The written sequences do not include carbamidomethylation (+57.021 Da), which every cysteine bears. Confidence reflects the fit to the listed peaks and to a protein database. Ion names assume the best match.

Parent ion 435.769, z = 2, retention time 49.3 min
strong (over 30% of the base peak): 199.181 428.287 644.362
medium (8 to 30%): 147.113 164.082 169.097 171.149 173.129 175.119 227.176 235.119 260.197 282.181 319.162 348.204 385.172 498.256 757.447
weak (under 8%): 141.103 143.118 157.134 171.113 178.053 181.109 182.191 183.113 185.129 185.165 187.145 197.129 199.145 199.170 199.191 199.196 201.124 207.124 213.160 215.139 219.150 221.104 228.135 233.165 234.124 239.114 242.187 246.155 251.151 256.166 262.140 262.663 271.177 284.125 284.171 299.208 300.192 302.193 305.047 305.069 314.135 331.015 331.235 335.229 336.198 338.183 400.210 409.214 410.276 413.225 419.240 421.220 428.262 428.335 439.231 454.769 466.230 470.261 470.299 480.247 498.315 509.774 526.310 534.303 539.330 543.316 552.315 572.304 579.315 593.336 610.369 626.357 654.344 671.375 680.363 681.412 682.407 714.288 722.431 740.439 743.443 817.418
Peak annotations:
y(1)+ 147.113
y(2)+ 260.197
y(3)+ 331.235
y(4)+ 428.287
y(5)+ 543.316
y(6)+ 644.362
y(7)+ 757.447
b(2)+ 227.176
y(2)-H2O+ 242.187
y(4)-H2O+ 410.276
y(6)-H2O+ 626.357
b(6)-H2O+ 593.336
a(2)+ 199.181
int PA-CO 141.103
int AL-CO 157.134
int PA 169.097
int AL 185.129
int IT-CO 187.145
int IT-H2O 197.129
int IT 215.139
int PAL 282.181
int DPA 284.125
int TDP 314.135
int TDPA 385.172
First choice: LITDPALK
Probability: 99%
Also possible: none
Formula: C40H71N9O12
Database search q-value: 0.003
Taxon: Mus musculus
Specificity: one end was not made by the enzyme

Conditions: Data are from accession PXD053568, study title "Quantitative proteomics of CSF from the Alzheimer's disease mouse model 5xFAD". The sample under study is from Mus musculus. Sample details: material: cerebrospinal fluid. The protease here was trypsin. The measurements used Q Exactive HF as the mass spectrometer and HCD for fragmentation.